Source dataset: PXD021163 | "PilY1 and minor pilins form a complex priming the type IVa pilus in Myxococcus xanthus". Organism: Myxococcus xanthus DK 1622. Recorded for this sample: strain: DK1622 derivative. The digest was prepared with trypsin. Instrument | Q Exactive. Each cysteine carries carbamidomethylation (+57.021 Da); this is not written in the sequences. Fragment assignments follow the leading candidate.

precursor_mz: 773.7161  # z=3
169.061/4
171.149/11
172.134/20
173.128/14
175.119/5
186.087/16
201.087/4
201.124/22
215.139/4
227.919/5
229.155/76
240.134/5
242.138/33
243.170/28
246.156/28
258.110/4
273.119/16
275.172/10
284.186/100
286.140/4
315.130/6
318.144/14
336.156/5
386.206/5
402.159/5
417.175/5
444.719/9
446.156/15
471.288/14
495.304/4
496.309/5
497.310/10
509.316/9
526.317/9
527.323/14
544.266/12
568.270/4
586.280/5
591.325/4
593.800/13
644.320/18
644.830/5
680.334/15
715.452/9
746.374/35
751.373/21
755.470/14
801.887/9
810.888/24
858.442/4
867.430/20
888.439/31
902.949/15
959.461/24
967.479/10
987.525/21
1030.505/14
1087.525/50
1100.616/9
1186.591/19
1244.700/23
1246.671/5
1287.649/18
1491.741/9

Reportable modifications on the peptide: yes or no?
Negative.

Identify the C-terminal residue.
The residue is arginine (R).

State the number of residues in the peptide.
Residue count: 23.

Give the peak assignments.
m/z 175.119: y1 +R
m/z 246.156: y2 +A
m/z 680.334: y6
m/z 751.373: y7 +A
m/z 888.439: y8 +H
m/z 444.719: y8(2+)
m/z 959.461: y9 +A
m/z 1030.505: y10 +A
m/z 1087.525: y11 +G
m/z 544.266: y11(2+)
m/z 1186.591: y12 +V
m/z 593.800: y12(2+)
m/z 1287.649: y13 +T
m/z 644.320: y13(2+)
m/z 1491.741: y15 +GF
m/z 746.374: y15(2+)
m/z 810.888: y16(2+) +E
m/z 867.430: y17(2+) +L
m/z 902.949: y18(2+) +A
m/z 967.479: y19(2+) +E
m/z 201.124: b2 +LS
m/z 386.206: b4 +GQ
m/z 586.280: b6 +EA
m/z 801.887: y16-18(2+)
m/z 858.442: y17-18(2+)
m/z 240.134: b3-18
m/z 568.270: b6-18
m/z 173.128: a2
m/z 186.087: int GQ
m/z 201.087: int EA
m/z 258.110: int QE
m/z 273.119: int SGQ
m/z 315.130: int GQE
m/z 402.159: int SGQE

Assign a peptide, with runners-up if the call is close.
LSGQEALEGFTVGAAHASFAEAR
Certainty: 99%